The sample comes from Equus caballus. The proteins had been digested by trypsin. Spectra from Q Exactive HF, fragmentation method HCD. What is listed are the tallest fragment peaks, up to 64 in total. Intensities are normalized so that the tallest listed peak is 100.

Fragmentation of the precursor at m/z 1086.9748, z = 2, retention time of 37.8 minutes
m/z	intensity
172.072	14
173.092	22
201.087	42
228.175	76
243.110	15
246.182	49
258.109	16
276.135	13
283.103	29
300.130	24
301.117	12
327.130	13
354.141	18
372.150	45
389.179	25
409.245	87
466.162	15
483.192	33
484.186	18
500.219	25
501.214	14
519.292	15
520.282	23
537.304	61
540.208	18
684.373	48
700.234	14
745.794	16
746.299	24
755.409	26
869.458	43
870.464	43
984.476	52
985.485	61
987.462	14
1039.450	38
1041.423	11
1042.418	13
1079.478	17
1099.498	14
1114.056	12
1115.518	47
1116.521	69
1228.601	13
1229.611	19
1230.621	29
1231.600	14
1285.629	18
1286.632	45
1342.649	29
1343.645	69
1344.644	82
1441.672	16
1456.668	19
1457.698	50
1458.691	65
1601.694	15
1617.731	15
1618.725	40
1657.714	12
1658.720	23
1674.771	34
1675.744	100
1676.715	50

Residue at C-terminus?
K, lysine.

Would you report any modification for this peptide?
Yes. Reportable: carbamidomethylation on C7.

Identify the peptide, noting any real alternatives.
AEGNQGC(+57.02)NGGLMDNAFQYVK
Conf.: firm
Close rivals: none close

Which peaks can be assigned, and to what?
173.092 is a2, 201.087 is b2, 246.182 is y2, 258.109 is b3, 283.103 is int EGN-H2O, 300.130 is int GNQ, 301.117 is int EGN, 354.141 is b4-H2O, 372.150 is b4, 409.245 is y3, 483.192 is b5-NH3, 519.292 is y4-H2O, 520.282 is y4-NH3, 537.304 is y4, 540.208 is b6-NH3, 684.373 is y5, 700.234 is b7-NH3, 755.409 is y6, 869.458 is y7, 870.464 is y7 M+1, 984.476 is y8, 985.485 is y8 M+1, 1115.518 is y9, 1228.601 is y10, 1229.611 is y10 M+1, 1230.621 is y10 M+2, 1285.629 is y11, 1342.649 is y12

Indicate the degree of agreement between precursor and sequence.
Compared with the calculated m/z (1086.9755), the error amounts to -0.6 ppm.

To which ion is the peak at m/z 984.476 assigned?
Assignment for m/z 984.476: y8, i.e. the last 8 residues (DNAFQYVK), charge 1+.

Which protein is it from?
Cathepsin V (CTSV, A0A3Q2H4E7), residues 232 to 251.

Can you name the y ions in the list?
y2, y3, y4, y5, y6, y7, y8, y9, y10, y11 and y12.